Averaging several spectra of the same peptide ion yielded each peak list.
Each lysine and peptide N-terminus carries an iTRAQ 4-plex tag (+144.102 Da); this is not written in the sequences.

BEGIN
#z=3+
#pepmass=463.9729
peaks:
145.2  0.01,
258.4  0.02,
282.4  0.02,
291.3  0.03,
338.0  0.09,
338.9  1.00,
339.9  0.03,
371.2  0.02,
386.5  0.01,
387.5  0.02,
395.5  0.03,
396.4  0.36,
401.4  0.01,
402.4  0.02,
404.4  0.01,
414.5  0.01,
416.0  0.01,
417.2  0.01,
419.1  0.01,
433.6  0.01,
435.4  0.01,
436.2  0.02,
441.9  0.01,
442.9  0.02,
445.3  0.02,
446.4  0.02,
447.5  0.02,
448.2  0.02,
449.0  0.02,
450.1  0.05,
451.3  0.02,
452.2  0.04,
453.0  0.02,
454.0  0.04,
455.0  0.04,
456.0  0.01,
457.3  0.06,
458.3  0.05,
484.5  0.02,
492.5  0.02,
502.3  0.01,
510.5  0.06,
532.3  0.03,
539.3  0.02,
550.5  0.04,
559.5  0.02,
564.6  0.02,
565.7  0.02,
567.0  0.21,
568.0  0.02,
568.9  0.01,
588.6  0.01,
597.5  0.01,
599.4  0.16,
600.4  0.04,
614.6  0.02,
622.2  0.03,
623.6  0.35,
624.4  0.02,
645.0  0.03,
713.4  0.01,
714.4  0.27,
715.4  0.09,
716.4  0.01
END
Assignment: LLLDDLKK (99%)
PTMs: only the fixed ones; Chemical formula: C56[13C]9H116N13[15N]3O16; Order not shown by the fragments: L6-K7
Peaks accounted for: 338.9: y_3++; 396.4: y_4++; 454.0: y_5++; 484.5: b_3; 510.5: y_6++; 550.5: b_7++; 567.0: y_7++; 599.4: b_4; 600.4: b_4 isotope; 714.4: b_5; 715.4: b_5 isotope

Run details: Sample source (organism): Arabidopsis thaliana. Peptide fragmentation: CID. Fragment tolerance: 0.5 m/z.